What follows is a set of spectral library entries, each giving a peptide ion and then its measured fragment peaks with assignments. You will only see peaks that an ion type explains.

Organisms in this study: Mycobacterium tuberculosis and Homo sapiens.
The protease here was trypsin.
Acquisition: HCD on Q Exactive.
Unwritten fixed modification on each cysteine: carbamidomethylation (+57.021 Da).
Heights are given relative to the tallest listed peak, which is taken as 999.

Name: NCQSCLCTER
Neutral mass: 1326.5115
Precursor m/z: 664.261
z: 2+
mass/charge | Abund | Annotation
:-: | :-: | :-:
925.3828 | 999 | y7
1053.4412 | 617 | y8
565.2374 | 586 | y4
275.0796 | 529 | b2
838.3508 | 449 | y6
678.3207 | 384 | y5
175.1183 | 365 | y1
405.2076 | 282 | y3
1036.4156 | 239 | y8-NH3
133.0425 | 223 | C(cam) immonium
101.0709 | 195 | Q immonium
258.0530 | 139 | b2-NH3
403.1381 | 135 | b3
247.0848 | 135 | a2
304.1602 | 128 | y2
289.0952 | 109 | int CQ
158.0917 | 85 | y1-NH3
1035.4307 | 81 | y8-H2O
230.0584 | 74 | int SC-H2O
518.2189 | 68 | y8-H2O(2+)
548.2088 | 62 | y4-NH3
386.1109 | 57 | b3-NH3
598.7290 | 54 | y9-NH3(2+)
198.0866 | 49 | int QS-H2O
376.1251 | 45 | int CQS
907.3651 | 39 | y7-H2O
598.2345 | 37 | y9-H2O(2+)
216.0977 | 35 | int QS
274.1206 | 34 | int CL
490.1646 | 34 | b4
473.1401 | 33 | b4-NH3
821.3259 | 33 | y6-NH3
248.0676 | 31 | int SC
547.2243 | 28 | y4-H2O
246.1261 | 27 | int CL-CO
112.0867 | 27 | R-NH3 immonium
358.1152 | 26 | int CQS-H2O
//
Match confidence: almost certain

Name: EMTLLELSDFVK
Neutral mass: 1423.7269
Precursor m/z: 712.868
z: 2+
mass/charge | Abund | Annotation
:-: | :-: | :-:
837.4312 | 999 | y7
344.1260 | 921 | b3-H2O
950.5151 | 825 | y8
233.0944 | 756 | a2
708.3903 | 491 | y6
187.1434 | 408 | int TL-CO
595.3058 | 407 | y5
261.0893 | 384 | b2
215.1381 | 381 | int TL
362.1358 | 358 | b3
457.2098 | 354 | b4-H2O
393.2478 | 311 | y3
147.1122 | 287 | y1
1164.6456 | 271 | y10
120.0804 | 265 | F immonium
243.1327 | 243 | int LE
243.0789 | 238 | b2-H2O
1063.5978 | 238 | y9
819.4221 | 202 | y7-H2O
350.1333 | 201 | int SDF
246.1802 | 197 | y2
508.2756 | 191 | y4
199.1797 | 180 | int LL-CO
129.1019 | 145 | y1-H2O
130.0858 | 121 | y1-NH3
102.0549 | 116 | a1
445.1910 | 108 | int ELSD
356.2166 | 103 | int LLE
227.1744 | 102 | int LL
449.2004 | 94 | int SDFV
197.1277 | 86 | int TL-H2O
463.2166 | 85 | int LSDF
475.2200 | 83 | b4
457.2656 | 70 | int TLLE
263.1025 | 67 | int DF
104.0527 | 64 | M immonium
328.2207 | 60 | int TLL
447.2260 | 49 | a4
225.1219 | 48 | int LE-H2O
219.1478 | 48 | int FV-CO
316.1479 | 47 | int LSD
201.1223 | 47 | int LS
235.1075 | 34 | int DF-CO
247.1423 | 33 | int FV
203.0656 | 32 | int SD
310.2119 | 26 | int TLL-H2O
//
Match confidence: almost certain

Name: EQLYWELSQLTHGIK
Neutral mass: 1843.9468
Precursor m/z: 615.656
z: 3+
mass/charge | Abund | Annotation
:-: | :-: | :-:
136.0756 | 999 | Y immonium
240.0974 | 759 | b2-H2O
159.0914 | 589 | W immonium
883.4988 | 486 | y8
353.1819 | 368 | b3-H2O
249.1596 | 360 | int LY-CO
996.5850 | 342 | y9
316.1292 | 326 | int WE
555.3239 | 306 | y5
147.1126 | 286 | y1
1125.6232 | 277 | y10
258.1081 | 270 | b2
668.4079 | 264 | y6
350.1498 | 242 | int YW
129.1022 | 236 | y1-H2O
454.2768 | 222 | y4
187.1435 | 203 | int LT-CO
102.0552 | 200 | a1
322.1547 | 188 | int YW-CO
317.2175 | 184 | y3
171.1125 | 182 | int GI
215.1389 | 164 | int LT
277.1548 | 163 | int LY
130.0860 | 147 | y1-NH3
479.1897 | 144 | int YWE
647.8403 | 143 | y11-NH3(2+)
110.0714 | 140 | H immonium
101.0712 | 140 | Q immonium
656.3564 | 124 | y11(2+)
796.4711 | 110 | y7
143.1176 | 106 | int GI-CO
288.1337 | 104 | int WE-CO
442.2553 | 102 | y8(2+)
197.1286 | 96 | int LT-H2O
737.8864 | 81 | y12(2+)
554.3055 | 81 | y10-H2O(2+)
409.2166 | 65 | int LTHG
241.0814 | 65 | b2-NH3
516.2441 | 64 | b4-H2O
563.3136 | 59 | y10(2+)
865.4850 | 59 | y8-H2O
201.1228 | 59 | int LS
463.2324 | 58 | int LYW
498.7952 | 57 | y9(2+)
//
Match confidence: almost certain

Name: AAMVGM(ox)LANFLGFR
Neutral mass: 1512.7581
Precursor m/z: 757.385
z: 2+
mass/charge | Abund | Annotation
:-: | :-: | :-:
104.0531 | 999 | M immonium
1077.5878 | 779 | y10-CH4SO
824.4397 | 749 | y7
120.0808 | 579 | F immonium
274.1216 | 492 | b3
937.5167 | 455 | y8
175.1188 | 361 | y1
753.3965 | 338 | y6
379.2082 | 314 | y3
143.0811 | 213 | b2
1176.6486 | 133 | y11-CH4SO
115.0867 | 84 | a2
492.2925 | 78 | y4
639.3657 | 77 | y5
435.1749 | 75 | int MVGM(ox)
736.3788 | 73 | y6-NH3
158.0911 | 64 | y1-NH3
112.0873 | 60 | R-NH3 immonium
//
Match confidence: almost certain